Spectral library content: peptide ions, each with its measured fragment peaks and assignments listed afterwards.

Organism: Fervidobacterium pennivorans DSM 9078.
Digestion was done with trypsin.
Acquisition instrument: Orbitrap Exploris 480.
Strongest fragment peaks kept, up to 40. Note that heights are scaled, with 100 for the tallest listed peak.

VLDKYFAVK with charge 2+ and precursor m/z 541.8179
1) (120.08; 38) <imm. F>
2) (129.10; 86) <y1-H2O>
3) (130.09; 43) <y1-NH3>
4) (136.08; 100) <imm. Y>
5) (147.11; 51) <y1>
6) (157.10; 17)
7) (159.11; 40)
8) (169.13; 19)
9) (175.12; 18)
10) (185.16; 66) <a2>
11) (187.14; 34)
12) (192.10; 26)
13) (197.13; 15)
14) (200.14; 54)
15) (205.10; 16)
16) (213.16; 17) <b2>
17) (215.14; 15)
18) (226.56; 28)
19) (228.13; 16)
20) (237.12; 21)
21) (244.13; 17)
22) (244.17; 41)
23) (341.22; 15)
24) (449.28; 44)
25) (492.28; 19) <y8++>
26) (627.35; 22) <y5>
27) (685.41; 20)
28) (719.40; 27)
29) (755.44; 14) <y6>
30) (782.33; 25)
31) (832.48; 23)
32) (837.45; 21) <b7>
33) (854.44; 22)
34) (870.47; 57) <y7>
35) (895.41; 15)
36) (897.57; 16)
37) (961.53; 17)
38) (982.44; 18)
39) (983.56; 16) <y8>
40) (1032.57; 16)
Certainty: 99%

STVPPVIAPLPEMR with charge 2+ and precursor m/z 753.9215
1) (120.08; 28)
2) (129.10; 22)
3) (130.09; 4)
4) (136.08; 6)
5) (147.11; 7)
6) (169.13; 10) <internal VP-CO>
7) (171.08; 5) <b2-H2O>
8) (175.12; 7) <y1>
9) (180.10; 7)
10) (183.15; 10) <internal PL-CO>
11) (189.09; 5) <b2>
12) (195.11; 5) <internal PP>
13) (197.13; 13) <internal VP>
14) (211.14; 8) <internal PL>
15) (213.09; 6)
16) (226.54; 13)
17) (226.57; 13)
18) (261.13; 4)
19) (270.15; 10) <b3-H2O>
20) (294.18; 17) <internal VPP>
21) (306.16; 12) <y2>
22) (310.21; 5) <internal PVI>
23) (407.27; 11) <internal PPVI>
24) (478.30; 11) <internal PPVIA>
25) (561.82; 6) <y10++>
26) (610.35; 100) <y11++>
27) (715.36; 7)
28) (742.39; 41) <y6>
29) (813.43; 29) <y7>
30) (902.44; 5)
31) (914.53; 5)
32) (926.51; 31) <y8>
33) (1018.48; 4)
34) (1025.58; 10) <y9>
35) (1048.57; 4)
36) (1087.52; 4)
37) (1122.64; 29) <y10>
38) (1129.57; 5)
39) (1219.68; 20) <y11>
40) (1260.61; 4)
Certainty: 99%

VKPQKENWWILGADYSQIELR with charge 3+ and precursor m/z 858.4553
1) (120.08; 9)
2) (129.10; 100)
3) (130.07; 20)
4) (136.08; 9) <imm. Y>
5) (147.11; 4)
6) (159.09; 15) <imm. W>
7) (171.11; 6) <internal LG>
8) (175.12; 9) <y1>
9) (183.15; 7)
10) (211.14; 6) <b2-NH3>
11) (226.12; 5) <internal PQ>
12) (226.54; 9)
13) (226.57; 7)
14) (228.17; 17) <b2>
15) (288.20; 9) <y2>
16) (417.24; 4) <y3>
17) (584.82; 5)
18) (598.81; 4) <b9++>
19) (641.36; 6) <y5-NH3>
20) (658.39; 4) <y5>
21) (707.33; 4)
22) (745.43; 13)
23) (783.38; 6) <internal PQKENW>
24) (830.41; 6)
25) (840.40; 8)
26) (908.48; 22) <y7>
27) (922.51; 4)
28) (939.41; 5)
29) (941.46; 4)
30) (969.46; 11)
31) (1023.51; 20) <y8>
32) (1082.54; 10)
33) (1094.55; 15) <y9>
34) (1151.57; 67) <y10>
35) (1173.60; 5) <y19++>
36) (1195.62; 6)
37) (1196.62; 6) <b9>
38) (1264.65; 46) <y11>
39) (1377.74; 14) <y12>
40) (1563.80; 4) <y13>
Certainty: 99%

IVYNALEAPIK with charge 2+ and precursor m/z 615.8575
1) (120.08; 12)
2) (129.10; 38) <y1-H2O>
3) (130.09; 7) <y1-NH3>
4) (136.08; 100) <imm. Y>
5) (147.11; 21) <y1>
6) (161.07; 12)
7) (183.15; 7)
8) (185.16; 74) <a2>
9) (200.14; 10)
10) (213.16; 31) <b2>
11) (228.13; 14)
12) (255.14; 11)
13) (258.14; 8)
14) (262.09; 11)
15) (276.16; 12)
16) (278.11; 11) <internal YN>
17) (283.14; 6)
18) (285.16; 11)
19) (299.14; 7)
20) (311.14; 6)
21) (341.22; 7)
22) (349.15; 9) <internal YNA>
23) (357.25; 33) <y3>
24) (389.24; 11)
25) (428.29; 22) <y4>
26) (557.33; 13) <y5>
27) (568.26; 7)
28) (659.37; 7)
29) (670.41; 13) <y6>
30) (715.33; 12)
31) (741.45; 17) <y7>
32) (806.44; 8)
33) (855.49; 22) <y8>
34) (874.48; 6)
35) (878.39; 10)
36) (969.50; 9)
37) (987.57; 10)
38) (1018.56; 47) <y9>
39) (1041.46; 6)
40) (1117.62; 8) <y10>
Certainty: 99%